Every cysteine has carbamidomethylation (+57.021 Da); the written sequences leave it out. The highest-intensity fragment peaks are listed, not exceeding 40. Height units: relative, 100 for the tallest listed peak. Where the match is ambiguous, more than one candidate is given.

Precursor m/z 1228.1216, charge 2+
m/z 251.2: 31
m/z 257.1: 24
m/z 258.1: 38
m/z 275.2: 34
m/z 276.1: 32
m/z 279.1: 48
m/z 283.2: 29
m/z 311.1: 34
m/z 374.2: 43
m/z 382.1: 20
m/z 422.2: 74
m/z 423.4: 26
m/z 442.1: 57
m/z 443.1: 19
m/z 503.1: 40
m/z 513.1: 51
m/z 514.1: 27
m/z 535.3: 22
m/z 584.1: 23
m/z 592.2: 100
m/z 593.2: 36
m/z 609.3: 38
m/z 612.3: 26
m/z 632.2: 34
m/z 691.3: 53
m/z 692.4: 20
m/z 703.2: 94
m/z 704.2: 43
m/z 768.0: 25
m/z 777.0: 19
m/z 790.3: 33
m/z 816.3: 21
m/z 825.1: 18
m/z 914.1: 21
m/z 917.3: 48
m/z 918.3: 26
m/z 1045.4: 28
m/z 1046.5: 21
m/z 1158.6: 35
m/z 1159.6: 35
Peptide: MFYAVQQSEHTETLVVGLFQK
Confidence: near certain, 99%
Mods: none
Theoretical neutral mass: 2454.2253 Da
Precursor error: +1.3 ppm
Taxon: Bacillus subtilis
Measured neutral mass: 2454.229 Da
Explained peaks: {"592.2": "y5", "422.2": "y3", "442.1": "b3", "691.3": "y6", "513.1": "b4", "279.1": "b2", "593.2": "y5+i", "275.2": "y2", "790.3": "y7", "251.2": "a2", "612.3": "b5", "257.1": "y2-H2O", "535.3": "y4", "692.4": "y6+i", "777.0": "b13(2+)", "443.1": "b3+i"}

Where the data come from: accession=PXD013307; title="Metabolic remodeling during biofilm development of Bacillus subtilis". The specimen is from Bacillus subtilis subsp. subtilis NCIB 3610 = ATCC 6051 = DSM 10. Conditions of this sample: strain: NCIB 3610; material: pellicle biofilm cells; time: 28 h. Proteins were digested with trypsin. Tandem mass spectra were obtained by HCD. Low-resolution MS/MS; allow 0.5 m/z on fragment masses.